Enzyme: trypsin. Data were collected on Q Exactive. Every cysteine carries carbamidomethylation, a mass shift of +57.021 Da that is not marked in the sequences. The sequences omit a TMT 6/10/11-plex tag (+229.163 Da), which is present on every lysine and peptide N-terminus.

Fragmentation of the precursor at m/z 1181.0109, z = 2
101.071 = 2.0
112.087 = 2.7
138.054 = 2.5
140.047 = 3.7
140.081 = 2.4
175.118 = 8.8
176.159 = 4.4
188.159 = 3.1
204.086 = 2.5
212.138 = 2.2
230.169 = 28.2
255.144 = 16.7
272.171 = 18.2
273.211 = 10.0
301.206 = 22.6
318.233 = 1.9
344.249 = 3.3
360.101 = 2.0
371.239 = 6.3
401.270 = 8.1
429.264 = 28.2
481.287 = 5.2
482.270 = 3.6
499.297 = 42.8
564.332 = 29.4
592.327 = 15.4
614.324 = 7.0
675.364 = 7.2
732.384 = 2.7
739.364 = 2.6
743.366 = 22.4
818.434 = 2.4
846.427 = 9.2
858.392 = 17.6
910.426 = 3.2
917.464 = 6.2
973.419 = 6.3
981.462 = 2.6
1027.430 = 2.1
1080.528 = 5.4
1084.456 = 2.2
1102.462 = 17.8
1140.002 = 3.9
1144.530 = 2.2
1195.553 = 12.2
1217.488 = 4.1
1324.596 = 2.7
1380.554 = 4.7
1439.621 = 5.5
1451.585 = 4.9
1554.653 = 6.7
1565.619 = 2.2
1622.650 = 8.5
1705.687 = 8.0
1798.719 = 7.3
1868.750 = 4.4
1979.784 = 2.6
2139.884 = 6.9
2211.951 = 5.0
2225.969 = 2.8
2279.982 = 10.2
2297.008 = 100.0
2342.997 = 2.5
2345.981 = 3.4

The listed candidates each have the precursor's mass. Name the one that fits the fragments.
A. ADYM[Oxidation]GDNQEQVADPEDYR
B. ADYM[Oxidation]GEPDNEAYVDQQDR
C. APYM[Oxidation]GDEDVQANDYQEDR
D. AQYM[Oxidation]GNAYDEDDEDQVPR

Pick D, AQYM[Oxidation]GNAYDEDDEDQVPR.

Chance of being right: 0.99
Matched peaks:
175.118  y1
272.171  y2
371.239  y3
499.297  y4
614.324  y5
743.366  y6
858.392  y7
973.419  y8
1102.462  y9
1217.488  y10
1380.554  y11
1451.585  y12
1565.619  y13
1622.650  y14
301.206  b1
429.264  b2
592.327  b3
739.364  b4
910.426  b6
981.462  b7
1144.530  b8
255.144  y2-NH3
481.287  y4-H2O
482.270  y4-NH3
1084.456  y9-H2O
1705.687  y15-CH4SO
1868.750  y16-CH4SO
675.364  b4-CH4SO
732.384  b5-CH4SO
846.427  b6-CH4SO
917.464  b7-CH4SO
1080.528  b8-CH4SO
1195.553  b9-CH4SO
1324.596  b10-CH4SO
1439.621  b11-CH4SO
1554.653  b12-CH4SO
1798.719  b14-CH4SO
273.211  a1
401.270  a2
564.332  a3
360.101  internal DED
101.071  immonium Q
112.087  immonium R-NH3
230.169  cleaved tag